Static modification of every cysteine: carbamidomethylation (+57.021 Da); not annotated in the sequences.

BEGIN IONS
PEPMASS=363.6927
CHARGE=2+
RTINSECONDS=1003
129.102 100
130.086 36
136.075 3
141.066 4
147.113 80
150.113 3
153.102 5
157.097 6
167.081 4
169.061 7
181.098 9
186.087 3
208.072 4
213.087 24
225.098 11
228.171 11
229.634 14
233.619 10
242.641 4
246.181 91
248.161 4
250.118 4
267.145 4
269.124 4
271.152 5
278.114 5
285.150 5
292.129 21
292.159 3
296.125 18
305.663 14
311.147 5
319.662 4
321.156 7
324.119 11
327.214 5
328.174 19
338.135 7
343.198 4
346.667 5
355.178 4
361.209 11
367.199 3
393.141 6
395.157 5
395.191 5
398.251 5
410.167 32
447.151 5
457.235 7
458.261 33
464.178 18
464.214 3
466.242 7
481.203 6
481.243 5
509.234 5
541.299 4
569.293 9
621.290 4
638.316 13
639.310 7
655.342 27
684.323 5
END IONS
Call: ANT(-h2o)PDVK, very likely
Monoisotopic mass: 725.3708 Da | Share of listed intensity explained: 73% | Backbone bonds with an ion: 6 of 6 | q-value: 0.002 | Observed mass: 725.371 Da | Stretches of unproven order: none
Marked peaks:
y(1)-H2O 129.10
y(2) 246.18
y(1) 147.11
y(1)-NH3 130.09
y(4) 458.26
int. NT(-h2o)PD 410.17
y(6) 655.34
int. PD 213.09
y(6)++ 328.17
b(5)-NH3 464.18
int. T(-h2o)PD 296.13
y(4)++ 229.63
y(6)-NH3 638.32
y(3) 361.21
y(2)-H2O 228.17
int. T(-h2o)P 181.10
b(2)-NH3 169.06
b(5) 481.20
y(5)++ 271.15
int. T(-h2o)PD-H2O 278.11
int. T(-h2o)P-CO 153.10
int. T(-h2o)PDV 395.19
y(3)-H2O 343.20
prec-NH3++ 355.18
y(6)-NH3++ 319.66
b(3) 269.12
y(5) 541.30
b(2) 186.09

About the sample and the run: For digestion, trypsin was used. The peptide ions were fragmented by HCD; the mass spectrometer was Orbitrap Exploris 480.